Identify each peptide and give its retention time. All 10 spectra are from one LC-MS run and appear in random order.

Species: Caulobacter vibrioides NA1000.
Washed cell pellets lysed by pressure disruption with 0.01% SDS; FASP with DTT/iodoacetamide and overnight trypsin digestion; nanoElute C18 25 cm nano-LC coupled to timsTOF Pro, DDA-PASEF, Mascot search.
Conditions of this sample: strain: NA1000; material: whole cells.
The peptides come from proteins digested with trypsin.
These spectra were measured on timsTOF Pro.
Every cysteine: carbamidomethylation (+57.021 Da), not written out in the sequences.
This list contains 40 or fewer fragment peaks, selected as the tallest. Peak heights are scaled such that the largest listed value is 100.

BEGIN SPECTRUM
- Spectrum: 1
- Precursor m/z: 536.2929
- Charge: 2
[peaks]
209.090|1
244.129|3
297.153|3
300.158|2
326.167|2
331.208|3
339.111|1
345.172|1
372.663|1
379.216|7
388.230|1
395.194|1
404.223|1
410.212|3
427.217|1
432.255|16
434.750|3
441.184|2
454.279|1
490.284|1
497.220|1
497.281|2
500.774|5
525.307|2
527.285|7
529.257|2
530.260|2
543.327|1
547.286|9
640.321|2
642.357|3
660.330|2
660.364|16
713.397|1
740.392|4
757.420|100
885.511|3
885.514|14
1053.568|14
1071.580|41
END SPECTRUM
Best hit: ADKPLDTGVR (0.99)
Labelled peaks: y7 (757.420) | p (1071.580) | y4 (432.255) | y6 (660.364) | y8 (885.514) | y5 (547.286) | y7++ (379.216) | p-H2O++ (527.285) | y9++ (500.774) | y7-NH3 (740.392) | internal-DK (244.129) | y6-H2O (642.357) | b3-H2O (297.153) | y8-NH3++ (434.750) | y3 (331.208) | y5-NH3 (530.260) | b5 (525.307) | b6 (640.321) | b4-NH3 (395.194) | internal-PLDT (427.217)
Elution time: 16.7 minutes

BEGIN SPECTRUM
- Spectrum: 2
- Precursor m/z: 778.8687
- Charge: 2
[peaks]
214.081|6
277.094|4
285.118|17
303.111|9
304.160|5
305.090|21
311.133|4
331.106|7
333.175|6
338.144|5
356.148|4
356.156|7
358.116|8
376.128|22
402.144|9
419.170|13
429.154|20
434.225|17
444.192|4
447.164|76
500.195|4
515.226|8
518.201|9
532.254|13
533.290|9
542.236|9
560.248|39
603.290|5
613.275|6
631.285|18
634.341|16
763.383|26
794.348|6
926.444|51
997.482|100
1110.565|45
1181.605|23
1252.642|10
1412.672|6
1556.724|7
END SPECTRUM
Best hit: SGCAAIAYETVTDAK (0.99)
Labelled peaks: y9 (997.482) | b5 (447.164) | y8 (926.444) | y10 (1110.565) | b6 (560.248) | y7 (763.383) | y11 (1181.605) | b4 (376.128) | b3 (305.090) | b5-H2O (429.154) | b7 (631.285) | y4 (434.225) | y6 (634.341) | a6 (532.254) | a5 (419.170) | y12 (1252.642) | b6-H2O (542.236) | internal-CAA (303.111) | y5 (533.290) | b4-H2O (358.116) | p (1556.724) | y3 (333.175) | b7-H2O (613.275) | b8 (794.348) | y13 (1412.672) | a7 (603.290) | a3 (277.094)
Elution time: 30.1 minutes

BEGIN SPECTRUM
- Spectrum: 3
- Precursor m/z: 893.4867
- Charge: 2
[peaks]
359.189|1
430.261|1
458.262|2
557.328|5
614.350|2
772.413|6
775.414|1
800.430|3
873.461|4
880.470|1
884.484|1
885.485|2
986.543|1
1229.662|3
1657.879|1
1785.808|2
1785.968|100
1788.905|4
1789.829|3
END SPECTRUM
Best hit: KETVVGWLTPQAGMIR (0.99)
Labelled peaks: p (1785.968) | y7 (772.413) | b5 (557.328) | y8 (873.461) | b7 (800.430) | b4 (458.262) | b6 (614.350) | y9 (986.543) | b3 (359.189) | y15 (1657.879) | p-H2O++ (884.484)
Elution time: 38.9 minutes

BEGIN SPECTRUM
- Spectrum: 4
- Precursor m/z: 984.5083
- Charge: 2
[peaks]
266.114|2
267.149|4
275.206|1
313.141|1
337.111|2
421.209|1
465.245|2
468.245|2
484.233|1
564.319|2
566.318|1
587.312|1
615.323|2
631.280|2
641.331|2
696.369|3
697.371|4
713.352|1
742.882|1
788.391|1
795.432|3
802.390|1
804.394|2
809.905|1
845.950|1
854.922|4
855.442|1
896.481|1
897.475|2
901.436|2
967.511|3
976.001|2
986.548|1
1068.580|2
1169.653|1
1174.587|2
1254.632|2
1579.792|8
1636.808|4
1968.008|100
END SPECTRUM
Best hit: FLAGPEGEVTATVGSYNKK (0.99)
Labelled peaks: p (1968.008) | b16 (1579.792) | y16 (1636.808) | y6 (696.369) | y9 (967.511) | y7 (795.432) | y10 (1068.580) | p-NH3++ (976.001) | b13-H2O (1254.632) | b6 (615.323) | y8 (896.481) | y16-H2O++ (809.905) | y2 (275.206)
Elution time: 33.6 minutes

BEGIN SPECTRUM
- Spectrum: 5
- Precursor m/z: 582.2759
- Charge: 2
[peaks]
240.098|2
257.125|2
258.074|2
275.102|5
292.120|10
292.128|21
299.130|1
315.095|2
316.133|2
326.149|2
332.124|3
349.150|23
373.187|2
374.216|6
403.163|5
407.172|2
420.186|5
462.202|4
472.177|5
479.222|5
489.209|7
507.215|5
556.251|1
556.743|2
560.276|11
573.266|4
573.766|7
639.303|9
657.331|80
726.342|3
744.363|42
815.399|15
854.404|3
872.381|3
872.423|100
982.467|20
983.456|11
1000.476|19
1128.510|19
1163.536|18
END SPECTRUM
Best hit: YQGASPGEQAR (0.99)
Labelled peaks: y9 (872.423) | y6 (657.331) | y7 (744.363) | b3 (349.150) | b2 (292.128) | y10-H2O (982.467) | y10 (1000.476) | p (1163.536) | y8 (815.399) | y5 (560.276) | y10-NH3 (983.456) | p-NH3++ (573.766) | b5-H2O (489.209) | y3 (374.216) | b2-NH3 (275.102) | a5 (479.222) | b5 (507.215) | b4-NH3 (403.163) | b4 (420.186) | p-H2O++ (573.266) | y9-H2O (854.404) | y7-H2O (726.342) | b3-NH3 (332.124) | internal-QGA (257.125)
Elution time: 13.3 minutes

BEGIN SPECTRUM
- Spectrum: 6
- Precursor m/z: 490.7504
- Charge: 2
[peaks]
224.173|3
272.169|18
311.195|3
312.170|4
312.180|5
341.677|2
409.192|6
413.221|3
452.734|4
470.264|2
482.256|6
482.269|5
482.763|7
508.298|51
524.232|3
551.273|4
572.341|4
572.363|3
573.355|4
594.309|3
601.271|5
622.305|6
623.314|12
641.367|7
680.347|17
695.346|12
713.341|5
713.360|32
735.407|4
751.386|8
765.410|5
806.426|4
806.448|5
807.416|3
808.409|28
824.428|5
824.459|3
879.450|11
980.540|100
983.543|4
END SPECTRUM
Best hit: TAGAGDPVHR (0.99)
Labelled peaks: y4 (508.298) | y8 (808.409) | y6 (680.347) | y5 (623.314) | y9 (879.450) | y7 (751.386) | y2 (312.180) | y5++ (312.170)
Elution time: 12.4 minutes

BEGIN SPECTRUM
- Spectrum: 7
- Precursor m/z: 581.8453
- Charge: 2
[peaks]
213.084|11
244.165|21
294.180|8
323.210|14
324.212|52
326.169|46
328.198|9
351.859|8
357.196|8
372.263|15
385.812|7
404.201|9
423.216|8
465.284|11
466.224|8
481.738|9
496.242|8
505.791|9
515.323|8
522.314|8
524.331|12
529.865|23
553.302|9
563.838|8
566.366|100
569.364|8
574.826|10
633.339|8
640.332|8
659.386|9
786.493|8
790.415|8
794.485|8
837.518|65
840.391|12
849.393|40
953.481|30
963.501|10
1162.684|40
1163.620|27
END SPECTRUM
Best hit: DPITGLPPKPK (0.99)
Labelled peaks: y5 (566.366) | y8 (837.518) | b3 (326.169) | p (1162.684) | y2 (244.165) | y3 (372.263) | internal-PPK (323.210) | y10++ (524.331) | b2 (213.084) | y10-H2O++ (515.323)
Elution time: 25.9 minutes

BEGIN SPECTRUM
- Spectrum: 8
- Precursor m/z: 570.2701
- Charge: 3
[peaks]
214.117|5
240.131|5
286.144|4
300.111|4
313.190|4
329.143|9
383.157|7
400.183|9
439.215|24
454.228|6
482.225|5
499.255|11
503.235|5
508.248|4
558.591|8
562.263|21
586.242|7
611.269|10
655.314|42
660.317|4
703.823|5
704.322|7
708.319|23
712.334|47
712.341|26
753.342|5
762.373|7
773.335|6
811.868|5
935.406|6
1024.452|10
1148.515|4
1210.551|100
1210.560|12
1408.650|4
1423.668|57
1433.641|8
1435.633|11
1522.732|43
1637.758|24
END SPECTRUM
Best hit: ADVNVSVCRPGDYEK (0.99)
Labelled peaks: y10 (1210.551) | y12 (1423.668) | y12++ (712.334) | y13 (1522.732) | y11++ (655.314) | y3 (439.215) | y14 (1637.758) | y6 (708.319) | y9++ (562.263) | b5 (499.255) | y8 (1024.452) | y5 (611.269) | b4 (400.183) | internal-DVN (329.143) | b13 (1433.641) | b4-NH3 (383.157) | y12-NH3++ 13C (704.322) | b14-NH3++ (773.335) | internal-VN (214.117) | b5-NH3 (482.225) | y12-NH3++ (703.823) | b3 (286.144) | y13+++ (508.248) | internal-VNV (313.190)
Elution time: 24.1 minutes

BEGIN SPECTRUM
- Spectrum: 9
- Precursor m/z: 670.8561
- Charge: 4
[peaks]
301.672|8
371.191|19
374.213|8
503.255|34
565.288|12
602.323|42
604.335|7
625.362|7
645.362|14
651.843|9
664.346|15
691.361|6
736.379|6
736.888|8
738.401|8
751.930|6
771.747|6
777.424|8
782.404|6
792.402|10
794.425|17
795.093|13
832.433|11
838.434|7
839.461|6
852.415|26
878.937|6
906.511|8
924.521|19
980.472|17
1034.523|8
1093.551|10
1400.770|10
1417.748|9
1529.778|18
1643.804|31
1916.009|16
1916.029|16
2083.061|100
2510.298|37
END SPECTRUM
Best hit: GLEAVKPGATLGDIGHAIQSYVEAQR (0.99)
Labelled peaks: y20 (2083.061) | y5 (602.323) | y24 (2510.298) | y4 (503.255) | y15 (1643.804) | y7 (852.415) | b4 (371.191) | b10 (924.521) | b17++ (794.425) | y8 (980.472) | b20 (1916.029) | y9 (1093.551) | y5++ (301.672) | y13++ 13C (736.888) | b10-H2O (906.511) | y3 (374.213) | y13++ (736.379) | y16++ (878.937)
Elution time: 45.0 minutes

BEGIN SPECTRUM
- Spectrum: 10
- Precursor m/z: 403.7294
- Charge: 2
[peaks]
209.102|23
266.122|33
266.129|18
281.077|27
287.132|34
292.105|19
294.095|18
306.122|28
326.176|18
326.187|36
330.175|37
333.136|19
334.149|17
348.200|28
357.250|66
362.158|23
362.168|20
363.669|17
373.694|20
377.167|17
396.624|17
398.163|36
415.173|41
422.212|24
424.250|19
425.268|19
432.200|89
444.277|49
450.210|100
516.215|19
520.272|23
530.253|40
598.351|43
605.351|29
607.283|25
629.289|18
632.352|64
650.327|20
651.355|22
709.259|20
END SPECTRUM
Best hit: AHGPSPIK (0.85)
Labelled peaks: b5 (450.210) | b5-H2O (432.200) | y3 (357.250) | y4 (444.277) | y6 (598.351) | b3 (266.122) | a5 (422.212) | b2 (209.102)
Elution time: 12.8 minutes